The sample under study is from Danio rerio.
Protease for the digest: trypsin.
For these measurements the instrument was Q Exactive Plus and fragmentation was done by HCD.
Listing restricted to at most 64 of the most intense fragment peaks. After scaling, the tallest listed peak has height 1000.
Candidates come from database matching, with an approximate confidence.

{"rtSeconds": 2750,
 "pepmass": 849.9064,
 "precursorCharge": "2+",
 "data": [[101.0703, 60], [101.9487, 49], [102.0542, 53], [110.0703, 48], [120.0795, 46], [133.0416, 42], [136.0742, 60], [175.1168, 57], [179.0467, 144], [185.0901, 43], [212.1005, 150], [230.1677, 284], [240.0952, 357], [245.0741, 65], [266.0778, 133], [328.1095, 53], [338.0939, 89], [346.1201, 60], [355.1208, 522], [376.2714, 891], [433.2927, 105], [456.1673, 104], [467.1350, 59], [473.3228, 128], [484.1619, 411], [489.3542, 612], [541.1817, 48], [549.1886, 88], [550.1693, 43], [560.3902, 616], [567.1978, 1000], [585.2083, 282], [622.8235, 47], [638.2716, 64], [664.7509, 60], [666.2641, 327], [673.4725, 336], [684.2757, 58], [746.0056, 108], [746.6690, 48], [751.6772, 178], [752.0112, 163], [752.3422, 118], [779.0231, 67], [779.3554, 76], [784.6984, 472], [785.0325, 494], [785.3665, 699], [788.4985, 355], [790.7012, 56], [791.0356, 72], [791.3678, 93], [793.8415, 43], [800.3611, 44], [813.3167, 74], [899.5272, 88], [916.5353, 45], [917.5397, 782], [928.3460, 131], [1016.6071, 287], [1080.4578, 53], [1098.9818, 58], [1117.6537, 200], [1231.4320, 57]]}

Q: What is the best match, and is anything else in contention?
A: (+42.01)-S(+79.97)QDETVEDLALK(+229.16)
Confidence: very strong

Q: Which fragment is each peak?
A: imm Q 101.0703, imm E 102.0542, intact tag 230.1677, b2-98 240.0952, internal DE 245.0741, internal DET-18 328.1095, internal DET 346.1201, b3-98 355.1208, y1 376.2714, b4-98 484.1619, y2 489.3542, y3 560.3902, b5-98 585.2083, y4 673.4725, b6-98 684.2757, y5 788.4985, b7-98 813.3167, y6-18 899.5272, y6 917.5397, b8-98 928.3460, y7 1016.6071, y8 1117.6537